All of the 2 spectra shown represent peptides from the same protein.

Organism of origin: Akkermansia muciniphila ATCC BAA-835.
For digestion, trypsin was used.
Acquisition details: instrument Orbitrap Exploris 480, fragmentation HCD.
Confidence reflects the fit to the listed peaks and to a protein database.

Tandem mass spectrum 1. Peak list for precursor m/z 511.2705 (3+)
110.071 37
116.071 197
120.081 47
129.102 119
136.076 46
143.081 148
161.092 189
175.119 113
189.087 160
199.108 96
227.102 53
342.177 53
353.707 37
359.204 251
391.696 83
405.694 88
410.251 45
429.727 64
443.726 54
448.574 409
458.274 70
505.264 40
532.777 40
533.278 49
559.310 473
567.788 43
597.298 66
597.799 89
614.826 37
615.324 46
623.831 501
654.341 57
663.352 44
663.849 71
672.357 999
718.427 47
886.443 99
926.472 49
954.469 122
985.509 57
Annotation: {"y1 +R": 175.119, "y3 +PS": 359.204, "y4 +V": 458.274, "y6 +FL": 718.427, "y10++": 559.310, "y11++ +E": 623.831, "y12++ +P": 672.357, "y12+++": 448.574, "b2 +ST": 189.087, "y3-NH3": 342.177, "y11-H2O++": 614.826, "y12-H2O++": 663.352, "y12-NH3++": 663.849, "a2": 161.092, "parent-H2O+++": 505.264, "int TP": 199.108, "int PE": 227.102, "imm F": 120.081, "y11-H2O++ isotope": 615.324}
Putative peptide: STPEGARDFLVPSR (prob. 0.99)

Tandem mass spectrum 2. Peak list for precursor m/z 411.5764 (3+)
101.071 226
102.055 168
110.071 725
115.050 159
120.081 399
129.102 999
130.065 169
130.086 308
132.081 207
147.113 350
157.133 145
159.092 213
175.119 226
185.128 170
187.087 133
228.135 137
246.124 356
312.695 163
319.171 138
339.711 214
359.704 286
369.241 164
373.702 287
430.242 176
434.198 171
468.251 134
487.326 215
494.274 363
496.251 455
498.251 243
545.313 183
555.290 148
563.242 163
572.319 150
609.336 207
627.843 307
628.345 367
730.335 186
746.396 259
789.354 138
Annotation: {"y1 +K": 147.113, "y4 +IQV": 487.326, "y5++ +H": 312.695, "y6++ +I": 369.241, "b4": 496.251, "b5 +I": 609.336, "b6 +H": 746.396, "b6++": 373.702, "b7++ +I": 430.242, "b8++ +Q": 494.274, "y1-H2O": 129.102, "y1-NH3": 130.086, "imm Q": 101.071, "imm H": 110.071}
Putative peptide: (-17.03)-QLRDIHIQVK (prob. 0.99)

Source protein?
Aspartate--tRNA(Asp/Asn) ligase (aspS, B2UKU7).

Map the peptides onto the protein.
STPEGARDFLVPSR (177-190), QLRDIHIQVK (583-592).

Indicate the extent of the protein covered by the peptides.
The peptides cover 24 of the 597 residues, i.e. 4%.